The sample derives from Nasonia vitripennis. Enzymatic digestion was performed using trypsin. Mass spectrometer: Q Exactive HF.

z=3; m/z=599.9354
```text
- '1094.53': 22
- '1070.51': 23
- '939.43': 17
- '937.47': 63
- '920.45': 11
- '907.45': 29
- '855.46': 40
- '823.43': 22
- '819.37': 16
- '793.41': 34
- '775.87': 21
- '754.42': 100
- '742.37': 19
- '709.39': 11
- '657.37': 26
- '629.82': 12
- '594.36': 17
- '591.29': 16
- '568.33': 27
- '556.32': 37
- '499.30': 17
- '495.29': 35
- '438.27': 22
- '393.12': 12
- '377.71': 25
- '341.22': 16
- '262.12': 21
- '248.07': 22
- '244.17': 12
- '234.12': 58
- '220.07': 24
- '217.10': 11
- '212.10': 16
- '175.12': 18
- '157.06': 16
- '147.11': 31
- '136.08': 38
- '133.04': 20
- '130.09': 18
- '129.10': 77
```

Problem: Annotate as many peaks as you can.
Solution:
y1	175.12
y4	499.30
y5	556.32
y6	657.37
y7	754.42
y7^2	377.71
y8	855.46
y11^2	629.82
y13^2	775.87
y14^2	819.37
b2	248.07
b3-H2O	393.12
a1	133.04
a2	220.07
immonium Y	136.08

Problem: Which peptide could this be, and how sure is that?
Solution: C[+57.0215]SYEC[+57.0215]DKTPTGPLNR (prob. 99%)

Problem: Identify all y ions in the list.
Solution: y1, y4, y5, y6, y7, y8, y11, y13 and y14.